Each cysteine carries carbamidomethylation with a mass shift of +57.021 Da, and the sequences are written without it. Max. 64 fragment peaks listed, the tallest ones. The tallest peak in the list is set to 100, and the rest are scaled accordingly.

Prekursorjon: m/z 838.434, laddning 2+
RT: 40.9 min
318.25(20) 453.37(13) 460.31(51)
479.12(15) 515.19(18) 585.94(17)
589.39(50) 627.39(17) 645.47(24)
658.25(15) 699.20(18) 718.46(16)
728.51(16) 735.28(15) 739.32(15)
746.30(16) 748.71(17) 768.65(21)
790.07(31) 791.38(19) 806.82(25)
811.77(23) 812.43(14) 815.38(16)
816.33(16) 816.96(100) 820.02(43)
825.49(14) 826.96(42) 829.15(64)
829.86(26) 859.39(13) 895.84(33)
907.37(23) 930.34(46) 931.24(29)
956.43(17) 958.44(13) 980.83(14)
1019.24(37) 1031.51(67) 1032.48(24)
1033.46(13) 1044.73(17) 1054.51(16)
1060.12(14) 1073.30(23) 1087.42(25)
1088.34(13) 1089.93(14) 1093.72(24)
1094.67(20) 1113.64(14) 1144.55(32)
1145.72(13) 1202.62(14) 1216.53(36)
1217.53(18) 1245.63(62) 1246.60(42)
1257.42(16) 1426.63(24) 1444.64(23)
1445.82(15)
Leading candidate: GEMITLTDLIEEVGR 99%
Mods: none
Molecular formula: C71H122N18O26S
Matched intensity: 46%
Cleavages seen: 9 of 14
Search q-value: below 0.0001
From protein: Arginine--tRNA ligase (argS, A0ABT5USR9)
Protein's organism: Eubacterium limosum
Neutral mass: 1674.853 Da
Assignments:
318.25(20)(b3) 453.37(13)(unassigned) 460.31(51)(y4)
479.12(15)(unassigned) 515.19(18)(unassigned) 585.94(17)(unassigned)
589.39(50)(y5) 627.39(17)(b6-18) 645.47(24)(b6)
658.25(15)(unassigned) 699.20(18)(unassigned) 718.46(16)(unassigned)
728.51(16)(unassigned) 735.28(15)(unassigned) 739.32(15)(unassigned)
746.30(16)(b7) 748.71(17)(unassigned) 768.65(21)(unassigned)
790.07(31)(unassigned) 791.38(19)(unassigned) 806.82(25)(unassigned)
811.77(23)(unassigned) 812.43(14)(unassigned) 815.38(16)(y7)
816.33(16)(unassigned) 816.96(100)(unassigned) 820.02(43)(unassigned)
825.49(14)(unassigned) 826.96(42)(unassigned) 829.15(64)(prec-18^2+)
829.86(26)(unassigned) 859.39(13)(unassigned) 895.84(33)(unassigned)
907.37(23)(unassigned) 930.34(46)(y8) 931.24(29)(y8 M+1)
956.43(17)(b9-18) 958.44(13)(unassigned) 980.83(14)(unassigned)
1019.24(37)(unassigned) 1031.51(67)(y9) 1032.48(24)(y9 M+1)
1033.46(13)(unassigned) 1044.73(17)(unassigned) 1054.51(16)(unassigned)
1060.12(14)(unassigned) 1073.30(23)(unassigned) 1087.42(25)(b10)
1088.34(13)(b10 M+1) 1089.93(14)(unassigned) 1093.72(24)(unassigned)
1094.67(20)(unassigned) 1113.64(14)(unassigned) 1144.55(32)(y10)
1145.72(13)(y10 M+1) 1202.62(14)(unassigned) 1216.53(36)(b11)
1217.53(18)(b11 M+1) 1245.63(62)(y11) 1246.60(42)(y11 M+1)
1257.42(16)(unassigned) 1426.63(24)(b13-18) 1444.64(23)(b13)
1445.82(15)(b13 M+1)

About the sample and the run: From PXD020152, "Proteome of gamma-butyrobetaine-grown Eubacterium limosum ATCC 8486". The sample was sourced from Eubacterium limosum. The protein sample was treated with trypsin for digestion. The measurements were made on Orbitrap Fusion. Fragment masses are of low resolution, good to about 0.5 m/z.